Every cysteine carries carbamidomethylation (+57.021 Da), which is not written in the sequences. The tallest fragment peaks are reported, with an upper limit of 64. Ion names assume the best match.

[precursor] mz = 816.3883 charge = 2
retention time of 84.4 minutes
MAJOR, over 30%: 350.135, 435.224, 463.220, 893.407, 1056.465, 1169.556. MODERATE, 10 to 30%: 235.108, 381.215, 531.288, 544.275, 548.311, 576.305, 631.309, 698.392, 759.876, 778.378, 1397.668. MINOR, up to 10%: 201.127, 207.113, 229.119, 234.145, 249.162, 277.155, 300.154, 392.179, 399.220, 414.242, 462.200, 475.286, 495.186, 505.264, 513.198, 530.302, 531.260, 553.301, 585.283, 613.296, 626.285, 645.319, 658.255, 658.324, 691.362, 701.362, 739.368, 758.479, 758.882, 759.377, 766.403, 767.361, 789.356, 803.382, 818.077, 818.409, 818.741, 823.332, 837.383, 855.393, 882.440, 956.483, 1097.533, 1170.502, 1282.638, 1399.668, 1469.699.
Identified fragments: 778.38 = y6+, 893.41 = y7+ +D, 1056.47 = y8+ +Y, 1169.56 = y9+ +L, 585.28 = y9++, 1282.64 = y10+ +I, 1397.67 = y11+ +S(+27.99), 235.11 = b2+ +YA, 350.14 = b3+ +S(+27.99), 463.22 = b4+ +I, 576.31 = b5+ +L, 739.37 = b6+ +Y, 207.11 = a2+, 435.22 = a4+, 548.31 = a5+, 229.12 = internal S(+27.99)I, 249.16 = internal LY-CO, 277.16 = internal LY, 300.15 = internal AS(+27.99)I, 392.18 = internal LYD, 505.26 = internal S(+27.99)ILY
Best candidate: YAS(+27.99)ILYDPQSQYR, probability 90%
Modified residues: formylation on S3; Chemical formula: C74H106N18O24; Calculated monoisotopic mass: 1630.7627 Da; Mass error: -0.4 ppm; Intensity explained: 68%; Bond coverage: 6 of 12; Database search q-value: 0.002; Precursor neutral mass: 1630.762 Da; Residues the ladder does not order: Y1-A2, P8-R13

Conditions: This one is from Adineta vaga. Recorded for this sample: material: whole animal soluble protein extract. The digesting enzyme was trypsin. MS instrument: timsTOF Pro.